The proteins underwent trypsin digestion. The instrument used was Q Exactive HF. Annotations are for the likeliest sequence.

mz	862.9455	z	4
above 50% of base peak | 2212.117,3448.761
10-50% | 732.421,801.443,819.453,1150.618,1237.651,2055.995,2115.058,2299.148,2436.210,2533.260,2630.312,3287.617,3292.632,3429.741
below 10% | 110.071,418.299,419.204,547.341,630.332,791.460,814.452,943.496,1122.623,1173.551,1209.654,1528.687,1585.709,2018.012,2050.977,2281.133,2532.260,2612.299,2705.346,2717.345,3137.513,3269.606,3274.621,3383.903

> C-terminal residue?
Arginine, symbol R.

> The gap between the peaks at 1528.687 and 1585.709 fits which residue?
The distance between the peaks is 57.022, which fits the residue mass of glycine (G), 57.021.

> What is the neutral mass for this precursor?
Using (m/z − 1.00728) × 4, the mass is 3447.753 Da.

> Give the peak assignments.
[(630.33, "y5"), (814.45, "y7"), (943.50, "y8"), (1173.55, "y10"), (1528.69, "y13"), (1585.71, "y14"), (2018.01, "y15"), (2115.06, "y16"), (2212.12, "y17"), (2299.15, "y18"), (2436.21, "y19"), (2533.26, "y20"), (2630.31, "y21"), (2717.35, "y22"), (418.30, "b1"), (547.34, "b2"), (732.42, "b4"), (819.45, "b5"), (1150.62, "b8"), (1237.65, "b9"), (3274.62, "b25"), (2281.13, "y18-H2O"), (2612.30, "y21-H2O"), (801.44, "b5-H2O"), (791.46, "a5"), (1122.62, "a8"), (1209.65, "a9"), (3448.76, "precursor"), (419.20, "internal-SPPH"), (110.07, "H immonium")]

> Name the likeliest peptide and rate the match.
  (+304.21)-LEGQSPPHSPPK(+304.21)GPEEDDEAIQAQQR (confidence 0.99)

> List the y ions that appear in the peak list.
y5, y7, y8, y10, y13, y14, y15, y16, y17, y18, y19, y20, y21 and y22.